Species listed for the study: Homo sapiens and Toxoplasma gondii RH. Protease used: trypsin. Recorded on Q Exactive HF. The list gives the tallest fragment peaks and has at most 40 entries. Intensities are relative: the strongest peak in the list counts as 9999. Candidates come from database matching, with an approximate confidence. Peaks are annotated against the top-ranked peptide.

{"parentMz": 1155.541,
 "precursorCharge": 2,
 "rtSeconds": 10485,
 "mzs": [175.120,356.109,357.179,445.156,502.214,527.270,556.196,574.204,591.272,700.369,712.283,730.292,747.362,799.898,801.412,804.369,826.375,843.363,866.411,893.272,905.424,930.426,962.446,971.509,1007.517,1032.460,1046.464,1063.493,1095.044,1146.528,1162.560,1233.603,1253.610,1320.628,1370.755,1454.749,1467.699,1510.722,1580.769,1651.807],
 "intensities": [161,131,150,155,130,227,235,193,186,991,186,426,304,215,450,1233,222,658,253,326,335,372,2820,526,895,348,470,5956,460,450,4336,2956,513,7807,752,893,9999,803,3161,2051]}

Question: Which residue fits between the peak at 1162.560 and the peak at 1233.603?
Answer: The gap is 71.043, which matches alanine (A), residue mass 71.037.

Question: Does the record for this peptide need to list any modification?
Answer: No modifications to list.

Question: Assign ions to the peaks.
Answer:
| m/z | ion |
|---|---|
| 175.120 | y1 |
| 445.156 | int DEEA |
| 527.270 | y4 |
| 712.283 | b7-H2O |
| 730.292 | b7 |
| 747.362 | y6 |
| 804.369 | y7 |
| 843.363 | b8 |
| 905.424 | y8 |
| 962.446 | y9 |
| 1046.464 | y10-NH3 |
| 1063.493 | y10 |
| 1146.528 | p-H2O²⁺ |
| 1162.560 | y11 |
| 1233.603 | y12 |
| 1320.628 | y13 |
| 1467.699 | y14 |
| 1580.769 | y15 |
| 1651.807 | y16 |

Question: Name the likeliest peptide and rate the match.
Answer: GVEDEEALFSAVTGTGGYSQHR
Chance of being right: 99%

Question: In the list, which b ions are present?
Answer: b7 and b8.

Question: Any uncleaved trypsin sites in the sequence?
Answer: No missed cleavages.

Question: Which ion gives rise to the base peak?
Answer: m/z 1467.699 is assigned as y14, that is, the last 14 residues (FSAVTGTGGYSQHR), charge 1+.